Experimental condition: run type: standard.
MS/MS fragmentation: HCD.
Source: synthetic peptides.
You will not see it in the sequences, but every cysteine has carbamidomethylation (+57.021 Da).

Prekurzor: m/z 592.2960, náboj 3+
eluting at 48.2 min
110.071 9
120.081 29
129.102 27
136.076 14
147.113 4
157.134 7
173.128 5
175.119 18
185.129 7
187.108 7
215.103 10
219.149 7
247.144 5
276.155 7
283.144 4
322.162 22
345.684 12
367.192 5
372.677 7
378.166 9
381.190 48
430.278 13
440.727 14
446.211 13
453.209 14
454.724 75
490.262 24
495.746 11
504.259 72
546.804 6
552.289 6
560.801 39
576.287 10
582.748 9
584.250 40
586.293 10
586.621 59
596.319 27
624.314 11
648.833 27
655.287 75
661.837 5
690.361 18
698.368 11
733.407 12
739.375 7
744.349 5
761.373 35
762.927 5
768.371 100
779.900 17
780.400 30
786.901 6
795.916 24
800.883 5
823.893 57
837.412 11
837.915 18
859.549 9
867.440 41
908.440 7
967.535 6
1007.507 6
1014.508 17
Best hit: KSNFFHFVLAMYDR 99%
Modifications: none | Formula: C84H119N21O20S | Calculated monoisotopic mass: 1773.8661 Da | Precursor mass error: +0.0 ppm | Matched intensity: 70% | Order taken from the database: S2-F5, Y12-D13
Interpreted peaks: immonium H 110.071, immonium F 120.081, immonium Y 136.076, internal-LA-CO 157.134, y1 175.119, internal-LA 185.129, internal-FV-CO 219.149, internal-FV 247.144, b6-NH3++ 372.677, b6++ 381.190, b7-NH3++ 446.211, y3 453.209, b7++ 454.724, b8-NH3++ 495.746, b8++ 504.259, b9-NH3++ 552.289, b9++ 560.801, y9++ 576.287, y4 584.250, p-H2O+++ 586.293, p-NH3+++ 586.621, b10++ 596.319, b5 624.314, y5 655.287, b11++ 661.837, b6-NH3 744.349, b6 761.373, y6 768.371, b13++ 800.883, y13++ 823.893, y7 867.440, b7 908.440, b8 1007.507, y8 1014.508